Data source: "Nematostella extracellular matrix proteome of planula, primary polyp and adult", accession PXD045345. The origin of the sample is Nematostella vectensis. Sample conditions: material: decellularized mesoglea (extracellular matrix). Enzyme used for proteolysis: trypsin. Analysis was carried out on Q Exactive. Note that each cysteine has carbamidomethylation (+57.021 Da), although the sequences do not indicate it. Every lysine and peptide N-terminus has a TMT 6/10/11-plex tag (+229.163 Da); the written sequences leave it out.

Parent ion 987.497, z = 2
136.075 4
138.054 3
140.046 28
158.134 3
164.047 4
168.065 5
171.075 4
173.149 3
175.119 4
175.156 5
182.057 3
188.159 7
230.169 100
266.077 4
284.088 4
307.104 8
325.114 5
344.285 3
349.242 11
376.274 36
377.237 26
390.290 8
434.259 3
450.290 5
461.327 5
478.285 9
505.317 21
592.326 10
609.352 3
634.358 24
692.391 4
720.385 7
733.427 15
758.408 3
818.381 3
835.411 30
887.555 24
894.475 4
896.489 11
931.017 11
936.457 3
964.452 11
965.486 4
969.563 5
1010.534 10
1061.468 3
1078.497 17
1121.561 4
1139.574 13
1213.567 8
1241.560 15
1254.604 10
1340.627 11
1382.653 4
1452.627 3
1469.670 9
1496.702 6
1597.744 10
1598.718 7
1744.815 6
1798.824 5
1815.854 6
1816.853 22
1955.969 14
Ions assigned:
136.075: imm(Y)
230.169: whole tag
349.242: a1
376.274: y1
377.237: b1
450.290: a2
478.285: b2
505.317: y2
592.326: b3
634.358: y3
692.391: a4
720.385: b4
733.427: y4
818.381: b5-NH3
835.411: b5
896.489: y5
936.457: a6
964.452: b6
1010.534: y6
1061.468: b7-NH3
1078.497: b7
1121.561: y7-H2O
1139.574: y7
1213.567: a8
1241.560: b8
1254.604: y8
1340.627: b9
1382.653: y9
1469.670: b10
1496.702: y10
1597.744: y11
1598.718: b11
Plausible peptides:
1. FTNQDENYVEEK [99%]
Modified residues: only the fixed ones
Calculated monoisotopic mass: 1972.9784 Da
Share of listed intensity explained: 68%
Cleavages seen: 11 of 11
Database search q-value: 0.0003
Protein match: Neuroglian (NEMVEDRAFT_v1g240518, A7RT95)
Observed mass: 1972.979 Da
Order taken from the database: none